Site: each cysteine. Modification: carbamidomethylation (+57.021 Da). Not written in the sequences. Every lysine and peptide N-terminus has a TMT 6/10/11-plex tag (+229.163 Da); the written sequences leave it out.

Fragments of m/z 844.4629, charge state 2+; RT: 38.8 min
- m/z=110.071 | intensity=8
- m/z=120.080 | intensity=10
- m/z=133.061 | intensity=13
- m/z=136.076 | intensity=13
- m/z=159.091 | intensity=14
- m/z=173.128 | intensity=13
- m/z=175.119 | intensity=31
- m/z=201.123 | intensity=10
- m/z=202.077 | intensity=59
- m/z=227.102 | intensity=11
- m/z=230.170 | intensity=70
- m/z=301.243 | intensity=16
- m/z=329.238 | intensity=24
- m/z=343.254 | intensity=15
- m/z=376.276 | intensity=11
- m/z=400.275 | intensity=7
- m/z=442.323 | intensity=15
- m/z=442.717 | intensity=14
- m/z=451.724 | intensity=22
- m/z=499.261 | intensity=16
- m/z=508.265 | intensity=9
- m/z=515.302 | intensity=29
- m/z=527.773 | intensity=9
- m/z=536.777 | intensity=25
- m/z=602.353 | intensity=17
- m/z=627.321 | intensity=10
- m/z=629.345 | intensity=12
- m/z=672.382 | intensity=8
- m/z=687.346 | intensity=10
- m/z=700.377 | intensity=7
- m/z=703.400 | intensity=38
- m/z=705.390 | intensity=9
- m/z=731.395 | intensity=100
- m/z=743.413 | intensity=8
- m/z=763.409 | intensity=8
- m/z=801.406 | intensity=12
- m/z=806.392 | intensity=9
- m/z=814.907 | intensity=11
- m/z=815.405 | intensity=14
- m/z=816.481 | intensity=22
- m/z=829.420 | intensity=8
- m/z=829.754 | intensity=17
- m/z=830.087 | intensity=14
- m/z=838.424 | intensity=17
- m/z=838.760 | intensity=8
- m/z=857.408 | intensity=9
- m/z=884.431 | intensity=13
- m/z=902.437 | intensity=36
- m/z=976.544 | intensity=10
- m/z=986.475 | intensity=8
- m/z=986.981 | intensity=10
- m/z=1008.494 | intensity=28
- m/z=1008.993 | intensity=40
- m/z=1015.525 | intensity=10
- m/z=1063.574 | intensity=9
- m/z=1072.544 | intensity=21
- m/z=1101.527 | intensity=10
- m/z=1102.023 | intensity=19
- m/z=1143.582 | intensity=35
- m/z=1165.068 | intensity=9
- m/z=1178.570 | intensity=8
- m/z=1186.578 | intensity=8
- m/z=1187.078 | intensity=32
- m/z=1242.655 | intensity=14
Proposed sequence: VNEDNTLGAVISLN, 90%
Modified residues: only the fixed ones
Chemical formula: C69[13C]4H123N18[15N]O26
Precursor error: +7.2 ppm
Cleavages seen: 8 of 13
Measured neutral mass: 1686.911 Da
Specificity: one end was not made by the enzyme
Residues the ladder does not order: N2-D4, N5-T6, I11-L13
Marked peaks: {"133.061": "y1", "230.170": "cleaved tag", "301.243": "a1", "329.238": "b1", "687.346": "b4", "884.431": "b6-H2O", "902.437": "b6", "1015.525": "b7", "1072.544": "b8", "1143.582": "b9", "1242.655": "b10"}

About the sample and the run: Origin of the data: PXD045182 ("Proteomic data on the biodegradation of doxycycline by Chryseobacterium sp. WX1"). The sample material stems from Chryseobacterium sp. P567. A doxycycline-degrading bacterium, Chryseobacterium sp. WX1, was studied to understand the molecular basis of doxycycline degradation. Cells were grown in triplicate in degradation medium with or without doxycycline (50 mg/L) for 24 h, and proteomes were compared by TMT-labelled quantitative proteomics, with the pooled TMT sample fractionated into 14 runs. Sample conditions: strain: WX1; material: cells; time: 24 h; medium: doxycycline degradation medium. Proteins were subjected to digestion with trypsin. Precursors were fragmented using HCD; instrument: Orbitrap Exploris 480.